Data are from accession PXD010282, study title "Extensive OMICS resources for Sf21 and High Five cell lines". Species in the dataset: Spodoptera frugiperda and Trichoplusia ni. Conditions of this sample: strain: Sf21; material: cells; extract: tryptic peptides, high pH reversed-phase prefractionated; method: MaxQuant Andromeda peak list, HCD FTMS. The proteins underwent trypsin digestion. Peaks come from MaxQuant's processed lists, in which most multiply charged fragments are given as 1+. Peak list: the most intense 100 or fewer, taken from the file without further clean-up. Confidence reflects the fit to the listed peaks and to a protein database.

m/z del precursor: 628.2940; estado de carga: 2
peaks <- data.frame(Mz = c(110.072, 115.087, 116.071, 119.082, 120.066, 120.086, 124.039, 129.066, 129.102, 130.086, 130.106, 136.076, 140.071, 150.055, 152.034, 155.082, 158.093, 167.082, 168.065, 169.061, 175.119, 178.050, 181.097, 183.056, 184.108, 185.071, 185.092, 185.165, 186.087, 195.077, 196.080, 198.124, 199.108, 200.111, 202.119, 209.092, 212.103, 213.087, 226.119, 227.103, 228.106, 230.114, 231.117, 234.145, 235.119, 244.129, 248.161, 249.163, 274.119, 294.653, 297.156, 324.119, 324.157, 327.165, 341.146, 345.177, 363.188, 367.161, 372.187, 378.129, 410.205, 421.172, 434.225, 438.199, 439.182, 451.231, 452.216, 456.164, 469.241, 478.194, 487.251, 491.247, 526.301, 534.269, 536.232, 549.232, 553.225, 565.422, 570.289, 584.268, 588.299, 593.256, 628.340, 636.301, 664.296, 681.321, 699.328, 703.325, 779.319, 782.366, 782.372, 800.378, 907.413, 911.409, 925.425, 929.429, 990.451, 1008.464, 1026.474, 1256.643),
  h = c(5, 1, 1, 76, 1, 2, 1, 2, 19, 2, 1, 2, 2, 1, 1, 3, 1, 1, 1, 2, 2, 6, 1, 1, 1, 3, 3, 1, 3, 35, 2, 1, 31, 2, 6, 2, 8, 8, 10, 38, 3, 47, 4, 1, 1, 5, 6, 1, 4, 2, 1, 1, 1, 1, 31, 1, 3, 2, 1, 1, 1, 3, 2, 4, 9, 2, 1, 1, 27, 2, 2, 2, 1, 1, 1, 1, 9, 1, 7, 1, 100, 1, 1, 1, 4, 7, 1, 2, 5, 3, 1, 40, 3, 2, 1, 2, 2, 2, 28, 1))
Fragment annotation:
  120.07 y1 +T
  248.16 y2 +K
  363.19 y3 +D
  434.23 y4 +A
  491.25 y5 +G
  588.30 y6 +P
  294.65 y6²⁺
  703.33 y7 +D
  800.38 y8 +P
  929.43 y9 +E
  1026.47 y10 +P
  230.11 b2 +TQ
  327.17 b3 +P
  345.18 y3-H2O
  570.29 y6-H2O
  782.37 y8-H2O
  911.41 y9-H2O
  1008.46 y10-H2O
  212.10 b2-H2O
  213.09 b2-NH3
  438.20 b4-H2O
  439.18 b4-NH3
  536.23 b5-NH3
  202.12 a2
  129.07 internal GA
  155.08 internal PG
  198.12 internal QP-CO
  199.11 internal PE-CO
  209.09 internal PE-H2O
  226.12 internal QP
  227.10 internal PE
  244.13 internal DK
  324.16 internal PEP
  341.15 internal DPGA
  367.16 internal PDPG
  372.19 internal GADK
  452.22 internal QPEP
  469.24 internal PGADK
  553.23 internal PDPGAD
  593.26 internal PEPDPG
  200.11 internal PE-CO+i
  228.11 internal PE+i
  231.12 b2+i
  249.16 y2+i
Best candidate: TQPEPDPGADKT
How sure: 0.99
Not ruled out: none found
Modified residues: none
Calculated mass: 1254.5728 Da
Intensity explained: 67%
Termini: one end was not made by the enzyme